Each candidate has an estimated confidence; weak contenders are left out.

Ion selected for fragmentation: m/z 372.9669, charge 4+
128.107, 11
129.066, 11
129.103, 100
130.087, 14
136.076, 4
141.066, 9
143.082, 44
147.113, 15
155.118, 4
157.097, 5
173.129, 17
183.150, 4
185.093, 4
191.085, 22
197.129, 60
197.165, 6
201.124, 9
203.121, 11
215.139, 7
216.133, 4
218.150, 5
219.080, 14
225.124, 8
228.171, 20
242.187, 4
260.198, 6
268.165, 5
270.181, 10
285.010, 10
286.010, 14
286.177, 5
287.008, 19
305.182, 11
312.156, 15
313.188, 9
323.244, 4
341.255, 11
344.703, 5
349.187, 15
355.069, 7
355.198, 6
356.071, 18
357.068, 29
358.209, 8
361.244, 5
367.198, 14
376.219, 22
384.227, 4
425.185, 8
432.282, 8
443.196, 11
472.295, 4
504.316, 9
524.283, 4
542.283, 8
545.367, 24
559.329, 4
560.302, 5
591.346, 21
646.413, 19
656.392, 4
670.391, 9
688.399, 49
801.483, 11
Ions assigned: 147.113 (y(1) +K) | 218.150 (y(2) +A) | 305.182 (y(3) +S) | 376.219 (y(4) +A) | 504.316 (y(5) +K) | 591.346 (y(6) +S) | 688.399 (y(7) +P) | 344.703 (y(7)²⁺) | 801.483 (y(8) +I) | 129.103 (y(1)-H2O) | 130.087 (y(1)-NH3) | 201.124 (y(2)-NH3) | 358.209 (y(4)-H2O) | 670.391 (y(7)-H2O) | 225.124 (b(2)-H2O) | 312.156 (b(3)-H2O) | 443.196 (b(4)-H2O) | 215.139 (a(2)) | 313.188 (internal PSK) | 341.255 (internal VKI) | 384.227 (internal PSKA) | 472.295 (internal MVKI)
Peptide candidates:
1. ELSMVKIPSKASAK (near certain, 99%)
Modified residues: none | Matched intensity: 41% | Protein: Acid-sensing ion channel 1 (ASIC1, P78348) | Location: 375-388 | Taxon: Homo sapiens | Stretches of unproven order: E1-K6

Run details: The analysed material came from Homo sapiens. Cleavage enzyme: trypsin. Acquired with HCD fragmentation.